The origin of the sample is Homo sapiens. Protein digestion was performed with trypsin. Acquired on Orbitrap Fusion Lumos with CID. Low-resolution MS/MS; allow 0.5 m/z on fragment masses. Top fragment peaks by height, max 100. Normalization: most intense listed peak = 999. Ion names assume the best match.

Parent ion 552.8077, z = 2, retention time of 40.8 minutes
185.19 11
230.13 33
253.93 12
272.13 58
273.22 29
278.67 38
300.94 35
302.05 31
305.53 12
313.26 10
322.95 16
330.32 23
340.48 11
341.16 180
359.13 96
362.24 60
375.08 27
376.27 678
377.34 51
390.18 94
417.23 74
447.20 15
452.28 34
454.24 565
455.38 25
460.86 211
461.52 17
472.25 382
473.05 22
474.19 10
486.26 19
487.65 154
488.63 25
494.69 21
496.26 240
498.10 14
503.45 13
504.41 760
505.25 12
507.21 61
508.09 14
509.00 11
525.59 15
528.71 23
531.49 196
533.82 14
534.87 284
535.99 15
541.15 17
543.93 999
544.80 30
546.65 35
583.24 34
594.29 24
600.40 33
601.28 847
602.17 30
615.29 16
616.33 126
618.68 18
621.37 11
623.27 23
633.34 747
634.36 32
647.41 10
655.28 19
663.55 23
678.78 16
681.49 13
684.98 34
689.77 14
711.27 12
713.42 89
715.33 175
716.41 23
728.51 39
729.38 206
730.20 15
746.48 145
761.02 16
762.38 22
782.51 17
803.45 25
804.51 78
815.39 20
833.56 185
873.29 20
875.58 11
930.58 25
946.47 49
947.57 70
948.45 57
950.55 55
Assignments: y1+ +K(tmt) 376.27 | y2+ +Q 504.41 | y3+ +E 633.34 | y4+ +L 746.48 | y5+ +S 833.56 | y5++ 417.23 | y6++ +S 460.86 | y7++ +A 496.26 | b3+ +(ac)-AAS 272.13 | b4+ +S 359.13 | b5+ +L 472.25 | b6+ +E 601.28 | b7+ +Q 729.38 | y3-NH3+ 616.33 | y4-H2O+ 728.51 | y5-H2O+ 815.39 | b4-H2O+ 341.16 | b5-H2O+ 454.24 | b6-H2O+ 583.24 | parent-H2O++ 543.93 | y1+ isotope 377.34 | b5-H2O+ isotope 455.38 | b5+ isotope 473.05 | y2+ isotope 505.25 | b6+ isotope 602.17 | y3+ isotope 634.36 | b7+ isotope 730.20
First choice: (ac)-AASSLEQK(tmt)
Estimated confidence: 0.99
Modifications: acetylation on the N-terminus and a TMT 6/10/11-plex tag on K8; Formula: C44[13C]4H82N11[15N]O17; Calculated mass: 1103.6025 Da; Intensity explained: 73%; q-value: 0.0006; Protein: Dual specificity mitogen-activated protein kinase kinase 7 (MAP2K7, O14733); Residues: 2-9; Organism: Homo sapiens; Measured neutral mass: 1103.601 Da; Residues whose order the peaks leave open: none